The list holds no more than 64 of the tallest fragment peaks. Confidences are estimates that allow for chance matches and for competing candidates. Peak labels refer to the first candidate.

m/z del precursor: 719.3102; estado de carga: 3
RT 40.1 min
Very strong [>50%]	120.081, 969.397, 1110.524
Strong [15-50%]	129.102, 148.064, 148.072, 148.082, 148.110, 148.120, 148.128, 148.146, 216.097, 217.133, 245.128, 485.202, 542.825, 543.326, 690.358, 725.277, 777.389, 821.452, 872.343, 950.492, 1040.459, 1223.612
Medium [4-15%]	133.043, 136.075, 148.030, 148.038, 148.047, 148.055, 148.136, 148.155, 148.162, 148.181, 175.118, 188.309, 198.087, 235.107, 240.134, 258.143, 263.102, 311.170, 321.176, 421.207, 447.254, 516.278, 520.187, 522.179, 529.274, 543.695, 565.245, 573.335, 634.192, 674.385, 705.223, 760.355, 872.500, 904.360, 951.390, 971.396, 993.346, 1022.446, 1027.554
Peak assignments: y(3) = 321.176 | y(5) = 565.245 | y(6) = 725.277 | y(7) = 872.343 | y(8) = 969.397 | y(8)²⁺ = 485.202 | b(2) = 258.143 | b(3) = 421.207 | b(8) = 1040.459 | y(1)-H2O = 129.102 | y(8)-H2O = 951.390 | b(2)-H2O = 240.134 | b(4)-H2O = 516.278 | b(6)-H2O = 760.355 | b(8)-H2O = 1022.446 | int(PFC[Carbamidomethyl]D) = 520.187 | immonium F = 120.081 | immonium C(cam) = 133.043 | immonium Y = 136.075
Putative peptide: EKYIEDFDFPFC[Carbamidomethyl]DESSK, probability 0.99
Molecular formula: C97H134N20O34S
Precursor mass error: -0.2 ppm
Intensity explained: 38%
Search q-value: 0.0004
Residues the ladder does not order: E1-K2, I4-D8, D13-E14, S15-K17
Likely co-fragmented peptide: NTLC[Carbamidomethyl]EFTGDILR (2+), giving y(1) = 175.118 | b(2) = 216.097 | y(5) = 573.335 | y(6) = 674.385 | y(7) = 821.452 | y(8) = 950.492 | y(9) = 1110.524 | y(10) = 1223.612

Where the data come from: The proteins had been digested by trypsin. Note that the instrument was Orbitrap Fusion.